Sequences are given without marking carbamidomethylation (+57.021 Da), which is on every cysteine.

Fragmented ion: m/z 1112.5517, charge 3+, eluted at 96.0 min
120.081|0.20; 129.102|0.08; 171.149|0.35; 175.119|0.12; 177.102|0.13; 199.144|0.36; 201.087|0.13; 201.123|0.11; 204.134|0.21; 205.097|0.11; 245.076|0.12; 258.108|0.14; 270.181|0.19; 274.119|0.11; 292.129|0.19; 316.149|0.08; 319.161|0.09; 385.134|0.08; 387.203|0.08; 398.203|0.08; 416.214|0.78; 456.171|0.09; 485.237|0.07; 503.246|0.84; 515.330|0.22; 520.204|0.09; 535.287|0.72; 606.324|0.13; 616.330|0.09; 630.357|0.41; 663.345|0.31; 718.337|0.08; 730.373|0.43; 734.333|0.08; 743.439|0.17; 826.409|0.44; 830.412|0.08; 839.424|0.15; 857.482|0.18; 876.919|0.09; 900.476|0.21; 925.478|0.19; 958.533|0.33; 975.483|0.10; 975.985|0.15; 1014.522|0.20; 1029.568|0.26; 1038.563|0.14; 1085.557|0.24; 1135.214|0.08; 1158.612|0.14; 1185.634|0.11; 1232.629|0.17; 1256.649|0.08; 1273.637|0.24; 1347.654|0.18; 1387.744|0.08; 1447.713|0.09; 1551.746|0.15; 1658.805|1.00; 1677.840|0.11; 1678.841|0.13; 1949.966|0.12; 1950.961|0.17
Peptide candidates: {"[Carbamyl]-YVVYYSPSEVRVVAEGFDFANGINISPDGK": "probable"}
PTMs: carbamylation on the N-terminus | Theoretical neutral mass: 3334.6146 Da | Protein: Serum paraoxonase/arylesterase 1 (PON1, P27169) | Protein positions: 204-233 | Species: Homo sapiens | Precursor neutral mass: 3334.633 Da | Residues the ladder does not order: Y1-R11, V12-E15, G16-F17, G22-I23, G29-K30
Peak labels: 204.134 y(2), 319.161 y(3), 416.214 y(4), 503.246 y(5), 616.330 y(6), 730.373 y(7), 900.476 y(9), 1014.522 y(10), 1085.557 y(11), 1232.629 y(12), 1347.654 y(13), 1551.746 y(15), 1949.966 y(19), 975.483 y(19)^2, 129.102 y(1)-H2O, 398.203 y(4)-H2O, 485.237 y(5)-H2O, 387.203 b(3)-H2O, 258.108 internal-AEG, 270.181 internal-VVA, 316.149 internal-SEV, 120.081 imm. F, 975.985 y(19)^2 M+1, 1950.961 y(19) M+1

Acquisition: The sample is from Homo sapiens. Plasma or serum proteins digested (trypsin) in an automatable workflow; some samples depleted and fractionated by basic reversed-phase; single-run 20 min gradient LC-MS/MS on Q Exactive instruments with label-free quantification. The sample: extract: depleted plasma, basic reversed-phase peptide fraction; fraction: 2. Which fragmentation method? HCD.